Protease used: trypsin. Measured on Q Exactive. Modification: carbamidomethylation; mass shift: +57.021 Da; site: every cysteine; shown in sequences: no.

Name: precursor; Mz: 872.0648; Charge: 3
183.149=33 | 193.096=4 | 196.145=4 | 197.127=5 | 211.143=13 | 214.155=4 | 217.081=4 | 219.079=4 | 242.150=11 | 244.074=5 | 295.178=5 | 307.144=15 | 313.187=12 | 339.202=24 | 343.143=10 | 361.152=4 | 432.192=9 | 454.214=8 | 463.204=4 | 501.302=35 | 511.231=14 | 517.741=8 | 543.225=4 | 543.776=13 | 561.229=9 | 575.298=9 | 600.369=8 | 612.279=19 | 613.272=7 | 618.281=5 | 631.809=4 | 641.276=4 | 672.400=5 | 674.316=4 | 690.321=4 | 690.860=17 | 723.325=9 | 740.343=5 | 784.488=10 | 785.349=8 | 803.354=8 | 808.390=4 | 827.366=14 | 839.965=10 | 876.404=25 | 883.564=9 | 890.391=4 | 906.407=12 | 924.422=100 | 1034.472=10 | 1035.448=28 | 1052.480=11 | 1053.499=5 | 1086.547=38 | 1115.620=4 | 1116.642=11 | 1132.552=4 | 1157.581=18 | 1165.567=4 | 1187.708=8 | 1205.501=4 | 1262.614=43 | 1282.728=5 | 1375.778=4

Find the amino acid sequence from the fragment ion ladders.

The precursor at m/z 872.0648 with charge 3+ has a neutral mass of 2613.173 Da.

y series | from C-terminus | start H2O + H+ (19.018):
y2 307.144: +288.126 = perhaps C(+57.02) + K (order unknown)
y3 454.214: +147.070 = F
y4 511.231: +57.017 = G
y5 612.279: +101.048 = T
y6 740.343: +128.064 = Q
y7 827.366: +87.023 = S
y8 924.422: +97.056 = P
y9 1052.480: +128.058 = Q
y10 1165.567: +113.087 = L/I
y11 1262.614: +97.047 = P
The whole peptide (MH+) lies 1351.57 above the last y ion, matching unidentified residues

b series, read from the N-terminus, beginning at a proton (1.007):
b ion 361.152: +360.145 = unidentified residues
b ion 432.192: +71.040 = A
b ion 561.229: +129.037 = E
b ion 674.316: +113.087 = L/I
b ion 803.354: +129.038 = E
b ion 890.391: +87.037 = S
b ion 1205.501: +315.110 = perhaps E + W (order unknown)

Given the precursor mass, the b ion at 1205.501 and the y ion at 1262.614 break bonds that are 147.07 apart: F

From these steps alone: [360.145]AELES[315.110]FPLQPSQTGF[288.126]. Mass does not tell L from I, so L stands for either.

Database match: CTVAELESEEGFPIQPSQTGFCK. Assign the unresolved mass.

C[+57.0215]TV weighs 360.147, for the gap of 360.145.
EEG weighs 315.107, for the gap of 315.110.
C[+57.0215]K weighs 288.126, for the gap of 288.126.
Peptide mass: 2613.173 Da (calculated).

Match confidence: confident
Peak identities: 307.144 is y2, 454.214 is y3, 511.231 is y4, 612.279 is y5, 740.343 is y6, 827.366 is y7, 924.422 is y8, 1052.480 is y9, 1165.567 is y10, 1262.614 is y11, 631.809 is y11²⁺, 906.407 is y16²⁺, 361.152 is b3, 432.192 is b4, 561.229 is b5, 674.316 is b6, 803.354 is b7, 890.391 is b8, 1205.501 is b11, 723.325 is y6-NH3, 1034.472 is y9-H2O, 1035.448 is y9-NH3, 517.741 is y9-H2O²⁺, 244.074 is b2-H2O, 343.143 is b3-H2O, 543.225 is b5-H2O, 785.349 is b7-H2O, 183.149 is internal-PI-CO, 211.143 is internal-PI, 214.155 is internal-IQ-CO, 217.081 is internal-ES, 242.150 is internal-IQ, 339.202 is internal-PIQ